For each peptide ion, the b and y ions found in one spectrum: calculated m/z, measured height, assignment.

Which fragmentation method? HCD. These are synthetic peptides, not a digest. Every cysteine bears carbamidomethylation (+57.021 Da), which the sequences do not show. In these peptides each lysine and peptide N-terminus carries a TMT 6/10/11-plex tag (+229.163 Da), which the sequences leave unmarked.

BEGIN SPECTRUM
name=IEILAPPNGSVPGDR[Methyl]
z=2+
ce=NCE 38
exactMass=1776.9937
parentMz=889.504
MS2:
* 189.135 = 549 (y1)
* 304.162 = 10 (y2)
* 343.254 = 340 (b1)
* 456.730 = 20 (y9^2)
* 458.236 = 290 (y4)
* 472.297 = 999 (b2)
* 505.257 = 110 (y10^2)
* 557.304 = 30 (y5)
* 585.381 = 709 (b3)
* 644.336 = 20 (y6)
* 698.465 = 749 (b4)
* 701.358 = 50 (y7)
* 769.502 = 679 (b5)
* 815.401 = 30 (y8)
* 866.555 = 20 (b6)
* 912.453 = 100 (y9)
* 1009.506 = 579 (y10)
* 1080.543 = 200 (y11)
* 1193.627 = 120 (y12)
* 1306.711 = 60 (y13)
* 1320.772 = 10 (b11)
* 1435.754 = 70 (y14)
END SPECTRUM

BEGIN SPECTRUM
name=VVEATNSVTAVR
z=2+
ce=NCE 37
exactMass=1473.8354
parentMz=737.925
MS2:
* 175.119 = 730 (y1)
* 274.187 = 77 (y2)
* 329.239 = 999 (b1)
* 345.224 = 77 (y3)
* 428.307 = 423 (b2)
* 446.272 = 115 (y4)
* 545.341 = 77 (y5)
* 557.350 = 461 (b3)
* 628.387 = 269 (b4)
* 632.373 = 115 (y6)
* 746.416 = 115 (y7)
* 843.477 = 230 (b6)
* 847.463 = 154 (y8)
* 918.500 = 423 (y9)
* 930.509 = 307 (b7)
* 1029.578 = 154 (b8)
* 1047.543 = 423 (y10)
* 1130.625 = 115 (b9)
* 1146.611 = 768 (y11)
* 1201.663 = 77 (b10)
END SPECTRUM

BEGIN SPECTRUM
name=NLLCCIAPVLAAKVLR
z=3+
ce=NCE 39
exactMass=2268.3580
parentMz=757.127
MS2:
* 175.119 = 391 (y1)
* 288.203 = 43 (y2)
* 344.213 = 391 (b1)
* 387.271 = 43 (y3)
* 443.805 = 43 (y6^2)
* 457.297 = 608 (b2)
* 500.347 = 174 (y7^2)
* 570.381 = 739 (b3)
* 598.408 = 999 (y9^2)
* 633.927 = 391 (y10^2)
* 690.469 = 43 (y11^2)
* 730.412 = 478 (b4)
* 744.529 = 43 (y4)
* 770.484 = 87 (y12^2)
* 815.566 = 130 (y5)
* 850.499 = 130 (y13^2)
* 886.604 = 217 (y6)
* 890.443 = 521 (b5)
* 907.041 = 87 (y14^2)
* 942.054 = 43 (b13^2)
* 963.583 = 43 (y15^2)
* 999.688 = 217 (y7)
* 1003.527 = 174 (b6)
* 1048.130 = 43 (b15^2)
* 1074.564 = 261 (b7)
* 1098.756 = 87 (y8)
* 1195.809 = 739 (y9)
* 1266.846 = 217 (y10)
END SPECTRUM

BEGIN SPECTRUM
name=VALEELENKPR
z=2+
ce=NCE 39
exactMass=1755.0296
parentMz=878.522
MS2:
* 175.119 = 360 (y1)
* 272.172 = 230 (y2)
* 329.239 = 999 (b1)
* 400.276 = 769 (b2)
* 513.360 = 330 (b3)
* 629.430 = 140 (y3)
* 642.402 = 390 (b4)
* 678.888 = 60 (y9^2)
* 714.406 = 80 (y10^2)
* 742.940 = 210 (b9^2)
* 743.473 = 500 (y4)
* 771.445 = 390 (b5)
* 872.515 = 150 (y5)
* 884.529 = 150 (b6)
* 985.599 = 310 (y6)
* 1013.572 = 140 (b7)
* 1114.642 = 250 (y7)
* 1243.684 = 260 (y8)
* 1356.768 = 300 (y9)
* 1427.806 = 579 (y10)
END SPECTRUM

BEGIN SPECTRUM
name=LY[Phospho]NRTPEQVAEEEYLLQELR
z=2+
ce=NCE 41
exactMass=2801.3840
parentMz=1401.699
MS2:
* 175.119 = 999 (y1)
* 288.203 = 949 (y2)
* 343.254 = 529 (b1)
* 417.246 = 150 (y3)
* 545.304 = 160 (y4)
* 586.284 = 170 (b2)
* 658.388 = 200 (y5)
* 700.327 = 160 (b3)
* 741.371 = 90 (b10^2)
* 771.472 = 140 (y6)
* 856.428 = 170 (b4)
* 870.414 = 130 (b12^2)
* 934.536 = 340 (y7)
* 934.935 = 200 (b13^2)
* 1016.467 = 150 (b14^2)
* 1063.578 = 170 (y8)
* 1192.621 = 140 (y9)
* 1321.663 = 110 (y10)
* 1392.701 = 120 (y11)
* 1491.769 = 80 (y12)
* 1619.828 = 90 (y13)
* 1845.923 = 160 (y15)
END SPECTRUM

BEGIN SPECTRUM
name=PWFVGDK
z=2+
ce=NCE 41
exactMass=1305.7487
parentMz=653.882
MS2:
* 327.223 = 40 (b1)
* 376.276 = 999 (y1)
* 491.303 = 100 (y2)
* 513.302 = 450 (b2)
* 548.324 = 470 (y3)
* 647.393 = 350 (y4)
* 660.371 = 450 (b3)
* 759.439 = 160 (b4)
* 794.461 = 270 (y5)
* 816.461 = 50 (b5)
* 931.488 = 150 (b6)
* 980.540 = 80 (y6)
END SPECTRUM

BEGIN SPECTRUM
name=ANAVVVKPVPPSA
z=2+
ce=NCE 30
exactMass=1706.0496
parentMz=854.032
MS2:
* 274.140 = 80 (y3)
* 301.207 = 40 (b1)
* 371.193 = 739 (y4)
* 415.250 = 30 (b2)
* 486.287 = 60 (b3)
* 567.314 = 30 (y6)
* 570.879 = 350 (b7^2)
* 585.356 = 120 (b4)
* 619.405 = 70 (b8^2)
* 668.939 = 999 (b9^2)
* 684.424 = 110 (b5)
* 717.466 = 20 (b10^2)
* 783.493 = 110 (b6)
* 809.508 = 30 (b12^2)
* 924.572 = 50 (y7)
* 1023.640 = 20 (y8)
* 1122.708 = 20 (y9)
* 1140.750 = 120 (b7)
* 1237.803 = 20 (b8)
* 1336.872 = 170 (b9)
END SPECTRUM